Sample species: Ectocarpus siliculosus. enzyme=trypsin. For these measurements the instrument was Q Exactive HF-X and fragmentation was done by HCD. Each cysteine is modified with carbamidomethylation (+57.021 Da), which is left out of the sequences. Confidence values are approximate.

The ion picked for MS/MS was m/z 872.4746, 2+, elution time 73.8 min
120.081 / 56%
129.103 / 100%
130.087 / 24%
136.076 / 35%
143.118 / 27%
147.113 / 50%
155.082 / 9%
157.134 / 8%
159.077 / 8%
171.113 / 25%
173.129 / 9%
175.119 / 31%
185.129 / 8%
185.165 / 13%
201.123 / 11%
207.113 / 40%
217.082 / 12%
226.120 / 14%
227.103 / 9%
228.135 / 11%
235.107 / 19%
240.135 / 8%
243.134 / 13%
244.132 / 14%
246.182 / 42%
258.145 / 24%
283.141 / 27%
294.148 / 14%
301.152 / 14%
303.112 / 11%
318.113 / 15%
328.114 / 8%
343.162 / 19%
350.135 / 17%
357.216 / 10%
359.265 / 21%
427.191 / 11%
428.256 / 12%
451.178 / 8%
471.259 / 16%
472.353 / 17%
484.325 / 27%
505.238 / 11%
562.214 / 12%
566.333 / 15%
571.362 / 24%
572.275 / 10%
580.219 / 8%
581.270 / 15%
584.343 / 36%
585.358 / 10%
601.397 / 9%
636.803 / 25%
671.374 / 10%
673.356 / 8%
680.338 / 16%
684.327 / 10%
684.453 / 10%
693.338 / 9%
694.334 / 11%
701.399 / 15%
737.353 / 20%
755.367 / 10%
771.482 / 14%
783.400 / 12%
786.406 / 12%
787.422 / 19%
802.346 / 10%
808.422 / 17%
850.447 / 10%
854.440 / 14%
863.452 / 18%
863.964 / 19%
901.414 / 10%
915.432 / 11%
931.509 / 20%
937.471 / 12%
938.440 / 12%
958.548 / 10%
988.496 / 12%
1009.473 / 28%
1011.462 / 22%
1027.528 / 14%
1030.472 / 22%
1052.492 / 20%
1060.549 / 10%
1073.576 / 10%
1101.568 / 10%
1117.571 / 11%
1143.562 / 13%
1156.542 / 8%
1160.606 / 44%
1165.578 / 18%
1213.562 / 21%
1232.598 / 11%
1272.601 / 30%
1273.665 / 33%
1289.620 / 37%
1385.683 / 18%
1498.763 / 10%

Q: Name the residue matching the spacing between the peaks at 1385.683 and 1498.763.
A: Observed difference: 113.080. Matching residue: leucine or isoleucine (L/I). Residue mass: 113.084.

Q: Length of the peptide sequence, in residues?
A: 16 amino acid residues.

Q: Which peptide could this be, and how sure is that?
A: GLGDKLSDDEIELLVK, probability 99%

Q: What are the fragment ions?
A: 147.113 [y1]; 246.182 [y2]; 359.265 [y3]; 472.353 [y4]; 601.397 [y5]; 958.548 [y8]; 1073.576 [y9]; 1160.606 [y10]; 701.399 [y12++]; 787.422 [y14++]; 171.113 [b2]; 228.135 [b3]; 343.162 [b4]; 471.259 [b5]; 584.343 [b6]; 671.374 [b7]; 786.406 [b8]; 1030.472 [b10]; 1143.562 [b11]; 572.275 [b11++]; 1272.601 [b12]; 636.803 [b12++]; 1385.683 [b13]; 693.338 [b13++]; 1498.763 [b14]; 129.103 [y1-H2O]; 130.087 [y1-NH3]; 566.333 [b6-H2O]; 143.118 [a2]; 863.964 [prec-NH3++]; 301.152 [int(GDK)]; 357.216 [int(DKL)]

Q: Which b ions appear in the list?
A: b2, b3, b4, b5, b6, b7, b8, b10, b11, b12, b13 and b14.

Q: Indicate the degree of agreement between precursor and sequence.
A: The theoretical value, m/z 872.4724, yields a relative error of +2.6 ppm.

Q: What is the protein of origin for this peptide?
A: Calmodulin (Esi_0271_0046, D8LJU6), residues 118 to 133.

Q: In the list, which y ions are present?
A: y1, y2, y3, y4, y5, y8, y9, y10, y12 and y14.